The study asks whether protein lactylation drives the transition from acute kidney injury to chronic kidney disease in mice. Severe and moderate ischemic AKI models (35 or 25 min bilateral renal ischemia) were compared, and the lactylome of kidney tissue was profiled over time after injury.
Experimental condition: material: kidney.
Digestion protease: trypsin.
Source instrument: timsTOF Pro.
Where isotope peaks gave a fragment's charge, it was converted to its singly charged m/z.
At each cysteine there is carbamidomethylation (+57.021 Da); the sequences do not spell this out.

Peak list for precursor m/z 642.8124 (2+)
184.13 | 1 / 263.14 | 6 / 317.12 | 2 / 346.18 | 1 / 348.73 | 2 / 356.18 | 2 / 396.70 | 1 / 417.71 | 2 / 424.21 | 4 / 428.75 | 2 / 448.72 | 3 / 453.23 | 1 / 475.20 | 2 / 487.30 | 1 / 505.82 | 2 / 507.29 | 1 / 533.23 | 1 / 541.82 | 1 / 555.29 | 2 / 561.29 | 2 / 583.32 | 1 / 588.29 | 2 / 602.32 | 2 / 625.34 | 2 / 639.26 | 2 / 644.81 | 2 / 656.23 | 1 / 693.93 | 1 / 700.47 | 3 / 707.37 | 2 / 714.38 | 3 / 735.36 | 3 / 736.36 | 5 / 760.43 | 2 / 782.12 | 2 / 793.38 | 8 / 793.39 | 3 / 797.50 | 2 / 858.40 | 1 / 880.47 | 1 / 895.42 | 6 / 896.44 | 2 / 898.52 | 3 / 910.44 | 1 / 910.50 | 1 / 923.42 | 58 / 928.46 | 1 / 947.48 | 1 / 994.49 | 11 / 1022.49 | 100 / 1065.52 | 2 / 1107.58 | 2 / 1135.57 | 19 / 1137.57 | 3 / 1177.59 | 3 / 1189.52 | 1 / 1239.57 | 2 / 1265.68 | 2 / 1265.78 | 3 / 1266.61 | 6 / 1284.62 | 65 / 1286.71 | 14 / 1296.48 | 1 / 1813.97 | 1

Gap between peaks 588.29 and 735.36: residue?
The observed gap, 147.07, agrees with the residue mass of phenylalanine (F), 147.07.

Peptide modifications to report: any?
No, there is none to report.

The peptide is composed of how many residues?
Its length is 11 residues.

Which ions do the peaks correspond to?
263.14 y2, 475.20 b4, 588.29 b5, 735.36 b6, 895.42 a8, 923.42 b8, 947.48 y8, 994.49 a9, 1022.49 b9, 1107.58 a10, 1135.57 b10, 1284.62 precursor

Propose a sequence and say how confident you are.
AHEHIFGMVLM (confidence 99%)